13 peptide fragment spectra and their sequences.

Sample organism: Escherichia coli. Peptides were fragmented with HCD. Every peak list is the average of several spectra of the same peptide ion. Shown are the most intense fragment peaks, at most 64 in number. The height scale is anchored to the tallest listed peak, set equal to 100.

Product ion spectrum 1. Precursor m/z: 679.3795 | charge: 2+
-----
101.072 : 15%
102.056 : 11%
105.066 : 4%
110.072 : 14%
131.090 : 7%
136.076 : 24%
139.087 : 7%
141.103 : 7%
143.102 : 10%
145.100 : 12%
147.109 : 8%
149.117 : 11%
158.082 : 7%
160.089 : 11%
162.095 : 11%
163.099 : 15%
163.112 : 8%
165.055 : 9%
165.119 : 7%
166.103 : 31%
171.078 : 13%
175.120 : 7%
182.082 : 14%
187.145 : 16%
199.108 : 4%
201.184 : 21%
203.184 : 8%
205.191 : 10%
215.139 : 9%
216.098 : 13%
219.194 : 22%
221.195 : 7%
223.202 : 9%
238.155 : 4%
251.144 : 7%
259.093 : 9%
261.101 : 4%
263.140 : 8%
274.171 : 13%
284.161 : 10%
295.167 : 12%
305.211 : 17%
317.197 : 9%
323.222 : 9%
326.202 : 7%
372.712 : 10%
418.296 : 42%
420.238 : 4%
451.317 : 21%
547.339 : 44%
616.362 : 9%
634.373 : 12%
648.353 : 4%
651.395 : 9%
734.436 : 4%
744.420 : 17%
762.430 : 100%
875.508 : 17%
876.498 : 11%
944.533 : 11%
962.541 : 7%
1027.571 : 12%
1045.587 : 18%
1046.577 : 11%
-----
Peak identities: y1 at 182.082, y2 at 295.167, b1 at 418.296, b2 at 547.339, b3 at 634.373, b4 at 762.430, b5 at 875.508, b6 at 962.541, b3-H2O at 616.362, b4-H2O at 744.420, b6-H2O at 944.533, b7-H2O at 1045.587, b7-NH3 at 1046.577, a4 at 734.436, Imm-Q at 101.072, Imm-E at 102.056, Imm-Y at 136.076, tag ion at 305.211, b5 isotope at 876.498
Match: (+304.21)-LESQISTLY (secure)
Protein match: ATP-dependent zinc metalloprotease FtsH (ftsH, P0AAI3)
Residues: 462-470

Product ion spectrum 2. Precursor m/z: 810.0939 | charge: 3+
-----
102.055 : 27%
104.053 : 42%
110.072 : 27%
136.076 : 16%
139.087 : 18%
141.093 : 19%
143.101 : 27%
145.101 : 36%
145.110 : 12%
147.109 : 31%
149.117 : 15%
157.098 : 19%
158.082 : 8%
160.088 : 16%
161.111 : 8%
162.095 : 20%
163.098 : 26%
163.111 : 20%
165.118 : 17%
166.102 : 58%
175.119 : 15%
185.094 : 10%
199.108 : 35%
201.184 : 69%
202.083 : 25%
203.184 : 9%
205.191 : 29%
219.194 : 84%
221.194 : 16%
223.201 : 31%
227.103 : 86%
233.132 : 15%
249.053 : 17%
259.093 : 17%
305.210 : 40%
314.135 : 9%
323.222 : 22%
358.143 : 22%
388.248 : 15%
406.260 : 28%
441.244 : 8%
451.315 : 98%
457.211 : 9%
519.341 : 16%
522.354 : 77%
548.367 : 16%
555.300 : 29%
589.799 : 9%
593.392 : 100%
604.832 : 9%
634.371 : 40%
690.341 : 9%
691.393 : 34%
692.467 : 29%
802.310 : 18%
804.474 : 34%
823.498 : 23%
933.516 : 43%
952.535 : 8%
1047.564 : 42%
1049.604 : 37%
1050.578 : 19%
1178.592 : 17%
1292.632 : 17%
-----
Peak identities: y1 at 451.315, y2 at 522.354, y3 at 593.392, y4 at 692.467, y5 at 823.498, y6 at 952.535, y7 at 1049.604, b1 at 406.260, b2 at 519.341, b3 at 634.371, b4 at 691.393, b5 at 804.474, b6 at 933.516, b7 at 1047.564, b8 at 1178.592, b9 at 1292.632, internal-SPE at 314.135, internal-PEM at 358.143, internal-PEMV at 457.211, Imm-E at 102.055, Imm-M at 104.053, tag ion at 305.210
Match: (+304.21)-TIDGLENMNSPEMVAAK(+304.21) (secure)
Protein match: Small ribosomal subunit protein uS5 (rpsE, P0A7W1)
Residues: 140-156

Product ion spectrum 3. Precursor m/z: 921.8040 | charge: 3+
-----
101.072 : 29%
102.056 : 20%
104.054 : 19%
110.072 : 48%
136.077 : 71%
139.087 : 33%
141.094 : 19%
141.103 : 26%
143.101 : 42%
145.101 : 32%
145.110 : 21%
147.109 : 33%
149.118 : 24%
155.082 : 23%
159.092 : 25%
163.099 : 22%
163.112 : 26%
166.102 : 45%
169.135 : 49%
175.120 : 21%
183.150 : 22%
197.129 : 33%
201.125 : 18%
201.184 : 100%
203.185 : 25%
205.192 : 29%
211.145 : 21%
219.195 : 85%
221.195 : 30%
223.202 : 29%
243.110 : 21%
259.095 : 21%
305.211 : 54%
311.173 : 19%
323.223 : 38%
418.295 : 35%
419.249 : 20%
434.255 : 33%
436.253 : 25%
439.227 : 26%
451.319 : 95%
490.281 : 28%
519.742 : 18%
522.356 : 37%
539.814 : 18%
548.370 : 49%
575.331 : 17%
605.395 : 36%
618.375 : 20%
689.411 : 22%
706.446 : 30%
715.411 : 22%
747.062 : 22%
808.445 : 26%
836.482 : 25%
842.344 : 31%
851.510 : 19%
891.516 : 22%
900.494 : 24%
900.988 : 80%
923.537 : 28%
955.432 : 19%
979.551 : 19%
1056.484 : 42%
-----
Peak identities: y1 at 451.319, y2 at 548.370, y3 at 605.395, y4 at 706.446, y6 at 891.516, b1 at 436.253, b4 at 842.344, b5 at 955.432, b6 at 1056.484, y4-NH3 at 689.411, Imm-Q at 101.072, Imm-M at 104.054, tag ion at 305.211
Match: (+304.21)-MMC(+57.02)DLTIAADN(+0.98)AIFGQTGPK(+304.21) (probable)
Protein match: 1,4-dihydroxy-2-naphthoyl-CoA synthase (menB, P0ABU0)
Residues: 139-158

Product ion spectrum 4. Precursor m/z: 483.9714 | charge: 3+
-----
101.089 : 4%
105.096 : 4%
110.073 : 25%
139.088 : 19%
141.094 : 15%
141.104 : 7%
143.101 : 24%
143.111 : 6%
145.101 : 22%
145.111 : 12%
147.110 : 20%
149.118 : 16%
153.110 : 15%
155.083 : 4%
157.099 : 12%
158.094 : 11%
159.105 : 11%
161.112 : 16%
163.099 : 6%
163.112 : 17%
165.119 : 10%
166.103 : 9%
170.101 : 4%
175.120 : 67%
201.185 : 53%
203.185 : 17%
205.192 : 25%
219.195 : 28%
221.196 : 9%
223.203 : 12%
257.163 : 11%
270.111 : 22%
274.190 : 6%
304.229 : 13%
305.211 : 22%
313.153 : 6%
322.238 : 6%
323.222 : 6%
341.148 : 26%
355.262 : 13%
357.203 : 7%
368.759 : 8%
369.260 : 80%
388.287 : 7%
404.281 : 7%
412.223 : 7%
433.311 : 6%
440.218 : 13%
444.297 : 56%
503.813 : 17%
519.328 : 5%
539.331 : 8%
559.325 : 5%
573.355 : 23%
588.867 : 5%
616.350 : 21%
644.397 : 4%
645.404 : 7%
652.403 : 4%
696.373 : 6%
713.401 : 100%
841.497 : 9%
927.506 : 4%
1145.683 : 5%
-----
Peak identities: y1 at 175.120, y2 at 274.190, y4 at 444.297, y5 at 559.325, y6 at 616.350, y7 at 713.401, y7++ at 357.203, b1++ at 369.260, b4++ at 503.813, b5++ at 539.331, b6++ at 588.867, y1-NH3 at 158.094, y2-NH3 at 257.163, y7-NH3 at 696.373, internal-PGD at 270.111, internal-PGDA at 341.148, internal-PGDAV at 440.218, tag ion at 305.211
Match: (+304.21)-K(+304.21)PGDAVVR (secure)
Protein match: Dihydrolipoyllysine-residue succinyltransferase component of 2-oxoglutarate dehydrogenase complex (sucB, P0AFG6)
Residues: 26-33

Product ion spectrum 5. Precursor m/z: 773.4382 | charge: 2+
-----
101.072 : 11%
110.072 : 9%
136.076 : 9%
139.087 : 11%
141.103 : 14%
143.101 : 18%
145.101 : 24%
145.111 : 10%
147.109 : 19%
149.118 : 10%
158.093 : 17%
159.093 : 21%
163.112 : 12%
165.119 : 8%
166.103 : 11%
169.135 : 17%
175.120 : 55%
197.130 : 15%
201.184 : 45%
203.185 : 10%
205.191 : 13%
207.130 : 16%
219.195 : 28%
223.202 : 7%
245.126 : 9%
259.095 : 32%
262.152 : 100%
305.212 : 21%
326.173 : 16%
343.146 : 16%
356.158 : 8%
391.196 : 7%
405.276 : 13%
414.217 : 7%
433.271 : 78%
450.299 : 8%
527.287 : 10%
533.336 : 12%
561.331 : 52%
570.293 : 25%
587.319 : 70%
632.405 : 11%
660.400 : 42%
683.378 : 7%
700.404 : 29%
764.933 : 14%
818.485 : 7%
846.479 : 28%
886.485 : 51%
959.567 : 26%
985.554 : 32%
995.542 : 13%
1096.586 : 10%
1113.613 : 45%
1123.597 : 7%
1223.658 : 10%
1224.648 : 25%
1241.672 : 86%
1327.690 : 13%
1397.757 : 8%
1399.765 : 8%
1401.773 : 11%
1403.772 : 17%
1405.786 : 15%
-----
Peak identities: y1 at 175.120, y2 at 262.152, y3 at 391.196, y5 at 587.319, y6 at 700.404, y7 at 886.485, y8 at 985.554, y9 at 1113.613, b1 at 433.271, b2 at 561.331, b3 at 660.400, b4 at 846.479, b5 at 959.567, y1-NH3 at 158.093, y2-NH3 at 245.126, y5-NH3 at 570.293, y6-NH3 at 683.378, y9-NH3 at 1096.586, a1 at 405.276, a2 at 533.336, a3 at 632.405, a4 at 818.485, precursor-NH3++ at 764.933, internal-PV-CO at 169.135, internal-PV at 197.130, internal-PVE at 326.173, internal-QVW at 414.217, Imm-Q at 101.072, Imm-W at 159.093, tag ion at 305.212
Match: (+304.21)-QQVWLPVESR (secure)
Protein match: Maltose/maltodextrin import ATP-binding protein MalK (malK, P68187)
Residues: 264-273

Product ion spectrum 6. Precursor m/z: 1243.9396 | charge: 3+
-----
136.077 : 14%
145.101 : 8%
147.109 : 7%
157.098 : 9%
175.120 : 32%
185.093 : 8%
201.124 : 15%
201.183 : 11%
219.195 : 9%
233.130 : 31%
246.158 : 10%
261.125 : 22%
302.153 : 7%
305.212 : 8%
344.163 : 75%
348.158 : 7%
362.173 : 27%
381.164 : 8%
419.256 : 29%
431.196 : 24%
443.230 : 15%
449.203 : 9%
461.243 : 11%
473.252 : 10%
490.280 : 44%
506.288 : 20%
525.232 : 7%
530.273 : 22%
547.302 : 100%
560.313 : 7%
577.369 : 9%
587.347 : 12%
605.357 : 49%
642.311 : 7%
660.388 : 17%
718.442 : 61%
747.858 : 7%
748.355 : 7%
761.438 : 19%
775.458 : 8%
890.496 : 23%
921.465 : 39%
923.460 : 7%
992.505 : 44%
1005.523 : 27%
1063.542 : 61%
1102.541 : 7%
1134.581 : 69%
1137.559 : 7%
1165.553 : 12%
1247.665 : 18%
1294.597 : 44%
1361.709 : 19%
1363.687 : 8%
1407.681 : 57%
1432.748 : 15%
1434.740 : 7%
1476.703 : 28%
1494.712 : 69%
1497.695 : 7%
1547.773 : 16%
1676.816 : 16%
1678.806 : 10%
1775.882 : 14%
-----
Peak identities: y1 at 175.120, y2 at 246.158, y4 at 490.280, y5 at 547.302, y6 at 660.388, y7 at 761.438, y8 at 921.465, y9 at 992.505, y10 at 1063.542, y11 at 1134.581, y12 at 1247.665, y13 at 1361.709, y14 at 1432.748, y15 at 1547.773, y16 at 1676.816, y17 at 1775.882, b1 at 419.256, b2 at 506.288, b3 at 605.357, b4 at 718.442, b6 at 890.496, b7 at 1005.523, b8 at 1165.553, b9 at 1294.597, b10 at 1407.681, b11 at 1494.712, y4-NH3 at 473.252, y5-NH3 at 530.273, y28-H2O++ at 1497.695, b3-H2O at 587.347, b11-H2O at 1476.703, a3 at 577.369, a8 at 1137.559, internal-SP-CO at 157.098, internal-SP at 185.093, internal-IS at 201.124, internal-PY-CO at 233.130, internal-PY at 261.125, internal-GPF at 302.153, internal-PYT-H2O at 344.163, internal-SPY at 348.158, internal-PYT at 362.173, internal-SPYT at 449.203, internal-ISPY at 461.243, internal-PYTVV at 560.313, Imm-Y at 136.077, tag ion at 305.212
Match: (+304.21)-NSVIGDDC(+57.02)EISPYTVVEDANLAAAC(+57.02)TIGPFAR (secure)
Protein match: Bifunctional protein GlmU (glmU, P0ACC7)
Residues: 300-331

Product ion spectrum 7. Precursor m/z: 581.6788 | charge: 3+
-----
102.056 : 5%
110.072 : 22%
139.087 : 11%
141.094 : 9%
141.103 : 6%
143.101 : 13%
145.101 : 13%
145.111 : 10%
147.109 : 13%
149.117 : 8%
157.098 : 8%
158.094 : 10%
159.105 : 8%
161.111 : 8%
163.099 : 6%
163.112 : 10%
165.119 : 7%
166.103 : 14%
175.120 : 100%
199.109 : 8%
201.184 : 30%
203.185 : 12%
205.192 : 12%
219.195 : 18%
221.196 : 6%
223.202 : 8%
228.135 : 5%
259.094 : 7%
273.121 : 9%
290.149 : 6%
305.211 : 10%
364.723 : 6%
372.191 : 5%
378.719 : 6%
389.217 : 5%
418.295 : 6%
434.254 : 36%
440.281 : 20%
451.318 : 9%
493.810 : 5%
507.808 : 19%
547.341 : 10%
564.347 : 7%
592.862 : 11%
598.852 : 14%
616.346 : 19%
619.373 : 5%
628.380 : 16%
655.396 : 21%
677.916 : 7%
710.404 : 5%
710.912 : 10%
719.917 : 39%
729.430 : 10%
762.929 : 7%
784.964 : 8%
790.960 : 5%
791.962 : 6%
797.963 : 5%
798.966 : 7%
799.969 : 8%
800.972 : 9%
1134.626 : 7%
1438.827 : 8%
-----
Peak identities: y1 at 175.120, y2 at 290.149, y3 at 389.217, y6 at 616.346, y7 at 729.430, b1 at 418.295, b6++ at 507.808, b7++ at 564.347, b8++ at 592.862, b10++ at 677.916, b12++ at 784.964, y1-NH3 at 158.094, y2-NH3 at 273.121, y3-NH3 at 372.191, internal-IGG at 228.135, Imm-H at 110.072, tag ion at 305.211
Match: (+304.21)-LLHAFQIGGLVDR (secure)

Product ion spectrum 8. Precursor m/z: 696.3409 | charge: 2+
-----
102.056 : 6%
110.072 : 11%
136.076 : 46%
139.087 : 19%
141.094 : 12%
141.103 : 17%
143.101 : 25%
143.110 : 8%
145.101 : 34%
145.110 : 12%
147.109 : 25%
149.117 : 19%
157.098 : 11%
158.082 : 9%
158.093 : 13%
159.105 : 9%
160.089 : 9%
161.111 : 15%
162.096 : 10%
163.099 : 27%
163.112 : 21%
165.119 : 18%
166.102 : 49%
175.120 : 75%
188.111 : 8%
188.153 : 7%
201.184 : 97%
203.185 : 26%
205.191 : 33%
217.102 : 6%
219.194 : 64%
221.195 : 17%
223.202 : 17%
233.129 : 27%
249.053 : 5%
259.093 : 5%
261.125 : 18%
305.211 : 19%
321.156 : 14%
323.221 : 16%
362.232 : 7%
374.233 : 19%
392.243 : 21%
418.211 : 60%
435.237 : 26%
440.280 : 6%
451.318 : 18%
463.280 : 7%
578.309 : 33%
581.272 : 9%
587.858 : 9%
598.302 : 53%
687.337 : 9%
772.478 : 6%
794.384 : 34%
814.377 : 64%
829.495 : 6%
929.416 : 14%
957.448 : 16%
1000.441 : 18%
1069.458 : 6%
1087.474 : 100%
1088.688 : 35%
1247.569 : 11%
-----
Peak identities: y1 at 175.120, y3 at 435.237, y4 at 598.302, y6 at 814.377, y7 at 929.416, y8 at 1000.441, b1 at 392.243, b2 at 463.280, b3 at 578.309, b5 at 794.384, b6 at 957.448, y1-NH3 at 158.093, y2-NH3 at 321.156, y3-NH3 at 418.211, y4-NH3 at 581.272, precursor-H2O++ at 687.337, Imm-E at 102.056, Imm-Y at 136.076, tag ion at 305.211
Match: (+304.21)-SADSEYPYR (secure)
Protein match: Xaa-Pro aminopeptidase (pepP, P15034)
Residues: 37-45

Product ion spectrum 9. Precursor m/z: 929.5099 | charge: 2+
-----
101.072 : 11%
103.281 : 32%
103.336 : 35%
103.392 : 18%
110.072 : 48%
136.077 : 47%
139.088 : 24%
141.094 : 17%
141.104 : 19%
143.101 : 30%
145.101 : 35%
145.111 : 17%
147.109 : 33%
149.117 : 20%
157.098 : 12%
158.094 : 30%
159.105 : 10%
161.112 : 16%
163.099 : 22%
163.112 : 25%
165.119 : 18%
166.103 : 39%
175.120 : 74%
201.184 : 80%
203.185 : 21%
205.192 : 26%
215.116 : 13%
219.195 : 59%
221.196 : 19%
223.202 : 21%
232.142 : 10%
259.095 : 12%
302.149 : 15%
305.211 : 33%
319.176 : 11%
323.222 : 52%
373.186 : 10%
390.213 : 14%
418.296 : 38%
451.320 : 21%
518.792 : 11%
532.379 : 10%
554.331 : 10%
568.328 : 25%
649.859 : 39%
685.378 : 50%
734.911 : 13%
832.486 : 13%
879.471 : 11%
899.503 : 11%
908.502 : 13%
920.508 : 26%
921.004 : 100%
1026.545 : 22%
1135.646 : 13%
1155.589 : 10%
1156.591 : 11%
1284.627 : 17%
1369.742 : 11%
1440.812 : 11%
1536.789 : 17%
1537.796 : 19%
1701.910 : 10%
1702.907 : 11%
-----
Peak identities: y1 at 175.120, y2 at 232.142, y3 at 319.176, y4 at 390.213, y9 at 879.471, y10 at 1026.545, y11 at 1155.589, y12 at 1284.627, b1 at 418.296, b4 at 832.486, b7 at 1135.646, b7++ at 568.328, b8++ at 649.859, b9 at 1369.742, b9++ at 685.378, b10++ at 734.911, y1-NH3 at 158.094, y2-NH3 at 215.116, y3-NH3 at 302.149, y4-NH3 at 373.186, precursor-H2O++ at 920.508, precursor-NH3++ at 921.004, Imm-Y at 136.077, tag ion at 305.211, y11 isotope at 1156.591
Match: (+304.21)-LREEFGVYAVASGR (secure)
Protein match: Aspartate aminotransferase (aspC, P00509)
Residues: 361-374

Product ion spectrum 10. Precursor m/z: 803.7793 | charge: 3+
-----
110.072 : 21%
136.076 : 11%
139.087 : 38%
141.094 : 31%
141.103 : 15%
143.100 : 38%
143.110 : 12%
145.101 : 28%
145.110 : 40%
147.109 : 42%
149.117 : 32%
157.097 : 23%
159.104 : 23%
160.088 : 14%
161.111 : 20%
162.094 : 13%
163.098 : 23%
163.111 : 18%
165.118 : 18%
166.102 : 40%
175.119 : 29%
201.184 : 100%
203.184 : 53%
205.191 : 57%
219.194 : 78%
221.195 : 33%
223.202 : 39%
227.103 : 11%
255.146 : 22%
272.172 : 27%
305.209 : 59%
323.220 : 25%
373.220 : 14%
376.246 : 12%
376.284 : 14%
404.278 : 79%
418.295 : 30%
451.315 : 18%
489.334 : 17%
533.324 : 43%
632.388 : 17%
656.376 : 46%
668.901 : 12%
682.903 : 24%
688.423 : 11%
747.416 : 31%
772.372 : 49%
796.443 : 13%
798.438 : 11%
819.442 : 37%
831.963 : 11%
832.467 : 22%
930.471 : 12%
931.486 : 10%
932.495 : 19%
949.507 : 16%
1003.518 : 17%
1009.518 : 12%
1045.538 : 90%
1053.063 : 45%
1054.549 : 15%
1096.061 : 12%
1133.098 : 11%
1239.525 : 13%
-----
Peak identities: y1 at 175.119, y2 at 272.172, y3 at 373.220, y6 at 656.376, y7 at 819.442, y9 at 1045.538, y11++ at 796.443, y12++ at 831.963, y15++ at 1003.518, b1 at 404.278, b2 at 533.324, b3 at 632.388, b4 at 747.416, b6 at 932.495, b7++ at 682.903, y2-NH3 at 255.146, y8-H2O at 930.471, a1 at 376.284, Imm-Y at 136.076, tag ion at 305.209, y12++ isotope at 832.467, y8-H2O isotope at 931.486
Match: (+304.21)-VEVDANK(+304.21)PEYPSVTPR (secure)
Protein match: Formate hydrogenlyase subunit 5 (hycE, P16431)
Residues: 92-107

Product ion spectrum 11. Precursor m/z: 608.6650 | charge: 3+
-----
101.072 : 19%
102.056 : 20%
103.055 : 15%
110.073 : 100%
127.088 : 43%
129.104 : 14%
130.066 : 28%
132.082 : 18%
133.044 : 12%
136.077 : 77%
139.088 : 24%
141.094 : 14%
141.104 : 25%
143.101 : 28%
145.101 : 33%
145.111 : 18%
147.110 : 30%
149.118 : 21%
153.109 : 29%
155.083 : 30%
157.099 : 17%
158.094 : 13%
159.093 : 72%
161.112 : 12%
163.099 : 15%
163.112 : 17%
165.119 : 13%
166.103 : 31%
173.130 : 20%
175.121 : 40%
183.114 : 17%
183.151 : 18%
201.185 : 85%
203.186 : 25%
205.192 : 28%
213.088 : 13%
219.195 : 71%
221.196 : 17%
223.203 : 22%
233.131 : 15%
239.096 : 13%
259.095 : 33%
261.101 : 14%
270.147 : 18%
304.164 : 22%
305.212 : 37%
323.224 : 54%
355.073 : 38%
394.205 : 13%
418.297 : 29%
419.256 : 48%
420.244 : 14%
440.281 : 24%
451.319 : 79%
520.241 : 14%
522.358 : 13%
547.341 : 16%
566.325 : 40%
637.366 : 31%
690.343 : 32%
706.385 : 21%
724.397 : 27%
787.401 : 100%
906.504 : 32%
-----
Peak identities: y1 at 175.121, y2 at 304.164, y4 at 520.241, y6 at 690.343, y7 at 787.401, y7++ at 394.205, b1 at 419.256, b2 at 566.325, b3 at 637.366, b4 at 724.397, y1-NH3 at 158.094, b4-H2O at 706.385, b6-H2O at 906.504, Imm-E at 102.056, tag ion at 305.212
Match: (+304.21)-NFASLSLPGLSEER (secure)
Protein match: Exopolyphosphatase (ppx, P0AFL6)
Residues: 254-267

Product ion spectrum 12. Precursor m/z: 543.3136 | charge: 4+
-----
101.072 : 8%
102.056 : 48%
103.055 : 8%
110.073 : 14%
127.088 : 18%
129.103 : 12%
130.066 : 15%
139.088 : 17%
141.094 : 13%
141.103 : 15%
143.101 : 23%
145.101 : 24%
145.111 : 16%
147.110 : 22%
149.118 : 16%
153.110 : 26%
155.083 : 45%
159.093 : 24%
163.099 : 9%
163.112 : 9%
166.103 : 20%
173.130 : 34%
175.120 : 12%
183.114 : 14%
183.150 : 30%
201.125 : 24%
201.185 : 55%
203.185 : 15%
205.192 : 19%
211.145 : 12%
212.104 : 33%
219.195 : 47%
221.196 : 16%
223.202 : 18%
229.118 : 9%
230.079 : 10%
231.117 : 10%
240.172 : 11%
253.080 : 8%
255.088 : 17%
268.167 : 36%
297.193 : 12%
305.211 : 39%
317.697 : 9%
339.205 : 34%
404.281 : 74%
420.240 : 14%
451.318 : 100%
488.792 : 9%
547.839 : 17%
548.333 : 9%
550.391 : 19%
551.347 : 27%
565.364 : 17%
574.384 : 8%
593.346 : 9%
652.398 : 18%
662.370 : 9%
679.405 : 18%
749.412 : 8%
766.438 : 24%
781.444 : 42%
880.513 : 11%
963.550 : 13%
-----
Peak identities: y1 at 451.318, y2 at 565.364, y3 at 679.405, y4 at 766.438, y6++ at 488.792, b1 at 404.281, b2 at 551.347, b3 at 652.398, b4 at 781.444, b5 at 880.513, y2-NH3 at 548.333, y3-NH3 at 662.370, y4-NH3 at 749.412, b6-H2O at 963.550, internal-GGP at 212.104, internal-GPL at 268.167, Imm-E at 102.056, tag ion at 305.211
Match: (+304.21)-VFTEVTVGGPLSNNK(+304.21) (secure)
Protein match: Pyruvate kinase II (pykA, P21599)
Residues: 146-160

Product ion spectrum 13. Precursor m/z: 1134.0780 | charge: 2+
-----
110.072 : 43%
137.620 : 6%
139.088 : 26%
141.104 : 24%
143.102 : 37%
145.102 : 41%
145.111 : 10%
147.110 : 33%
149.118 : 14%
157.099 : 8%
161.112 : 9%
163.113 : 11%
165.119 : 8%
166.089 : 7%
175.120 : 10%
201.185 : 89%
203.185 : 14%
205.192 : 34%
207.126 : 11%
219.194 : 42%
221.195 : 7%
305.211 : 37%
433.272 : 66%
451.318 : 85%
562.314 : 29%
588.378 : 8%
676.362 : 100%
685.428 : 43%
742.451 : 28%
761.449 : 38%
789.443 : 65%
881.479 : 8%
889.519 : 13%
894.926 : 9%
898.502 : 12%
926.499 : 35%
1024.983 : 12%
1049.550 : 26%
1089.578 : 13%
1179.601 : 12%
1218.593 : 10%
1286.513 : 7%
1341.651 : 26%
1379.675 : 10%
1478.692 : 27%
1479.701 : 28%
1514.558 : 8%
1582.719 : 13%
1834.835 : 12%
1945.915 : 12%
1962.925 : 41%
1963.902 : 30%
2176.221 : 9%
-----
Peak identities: y1 at 451.318, y2 at 588.378, y3 at 685.428, y4 at 742.451, y5 at 889.519, y6 at 1049.550, y8 at 1341.651, b1 at 433.272, b2 at 562.314, b3 at 676.362, b4 at 789.443, b5 at 926.499, b6 at 1089.578, b7 at 1218.593, b10 at 1582.719, a4 at 761.449, a5 at 898.502, Imm-H at 110.072, tag ion at 305.211
Match: (+304.21)-QENIHYEC(+57.02)FGPHK(+304.21) (secure)
Protein match: Flavohemoprotein (hmp, P24232)
Residues: 382-394